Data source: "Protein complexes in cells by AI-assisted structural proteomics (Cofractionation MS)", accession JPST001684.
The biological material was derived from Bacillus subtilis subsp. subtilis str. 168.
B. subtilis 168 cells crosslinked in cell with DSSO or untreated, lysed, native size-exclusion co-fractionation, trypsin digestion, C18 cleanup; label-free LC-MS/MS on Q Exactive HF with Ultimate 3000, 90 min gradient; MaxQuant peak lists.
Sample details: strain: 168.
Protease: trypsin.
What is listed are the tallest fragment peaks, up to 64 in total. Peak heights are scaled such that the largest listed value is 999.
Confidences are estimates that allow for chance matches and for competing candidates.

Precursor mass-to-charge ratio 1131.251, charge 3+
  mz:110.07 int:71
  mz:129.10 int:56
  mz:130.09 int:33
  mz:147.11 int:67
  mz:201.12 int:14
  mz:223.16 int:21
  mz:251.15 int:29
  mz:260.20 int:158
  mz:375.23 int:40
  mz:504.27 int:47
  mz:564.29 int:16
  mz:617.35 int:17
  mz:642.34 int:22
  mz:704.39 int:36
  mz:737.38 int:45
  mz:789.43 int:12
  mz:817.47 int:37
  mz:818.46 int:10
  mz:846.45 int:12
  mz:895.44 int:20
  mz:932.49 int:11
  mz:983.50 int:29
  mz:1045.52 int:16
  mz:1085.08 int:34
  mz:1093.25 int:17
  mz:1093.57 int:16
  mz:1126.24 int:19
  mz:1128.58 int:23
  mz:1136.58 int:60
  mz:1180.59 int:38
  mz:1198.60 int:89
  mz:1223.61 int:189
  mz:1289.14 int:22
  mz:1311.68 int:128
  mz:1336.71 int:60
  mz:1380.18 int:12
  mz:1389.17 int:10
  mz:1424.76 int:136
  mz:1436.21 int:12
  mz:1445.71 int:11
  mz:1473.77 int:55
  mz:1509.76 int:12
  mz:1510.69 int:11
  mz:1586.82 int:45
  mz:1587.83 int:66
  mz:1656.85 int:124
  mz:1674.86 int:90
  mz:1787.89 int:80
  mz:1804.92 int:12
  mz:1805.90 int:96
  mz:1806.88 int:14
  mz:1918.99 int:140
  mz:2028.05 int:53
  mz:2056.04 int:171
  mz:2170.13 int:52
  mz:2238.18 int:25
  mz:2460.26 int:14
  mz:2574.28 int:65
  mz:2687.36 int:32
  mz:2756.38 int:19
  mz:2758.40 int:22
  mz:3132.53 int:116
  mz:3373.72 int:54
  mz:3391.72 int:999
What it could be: {"DRFVLSAGHGSALLYSMLHLSGFDLSIEDLK": 0.99}
PTMs: none; Chemical formula: C153H239N39O46S; Explained intensity: 89%; Backbone bonds with an ion: 22 of 30; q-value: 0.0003; Source protein: Transketolase (tkt, P45694); Residues: 59-89; Species: Bacillus subtilis; Precursor neutral mass: 3390.731 Da; Stretches of unproven order: D1-A7, G10-S11, G22-F23
Fragment assignments:
110.07 → immonium H
129.10 → y1-H2O
130.09 → y1-NH3
147.11 → y1
201.12 → internal LS
223.16 → internal LH-CO
251.15 → internal LH
260.20 → y2
375.23 → y3
504.27 → y4
564.29 → b11++
617.35 → y5
704.39 → y6
737.38 → y13++
789.43 → b7
817.47 → y7
846.45 → b8
932.49 → y8
983.50 → b9
1085.08 → b20++
1128.58 → b21++
1136.58 → y10
1180.59 → b12-H2O
1198.60 → b12
1223.61 → y11
1311.68 → b13
1336.71 → y12
1424.76 → b14
1436.21 → b27-NH3++
1473.77 → y13
1586.82 → y14
1587.83 → b15
1656.85 → b16-H2O
1674.86 → b16
1787.89 → b17-H2O
1804.92 → y16
1805.90 → b17
1918.99 → b18
2028.05 → a19
2056.04 → b19
2238.18 → b21-H2O
2460.26 → b23
2758.40 → b26-NH3
3132.53 → b29
3391.72 → precursor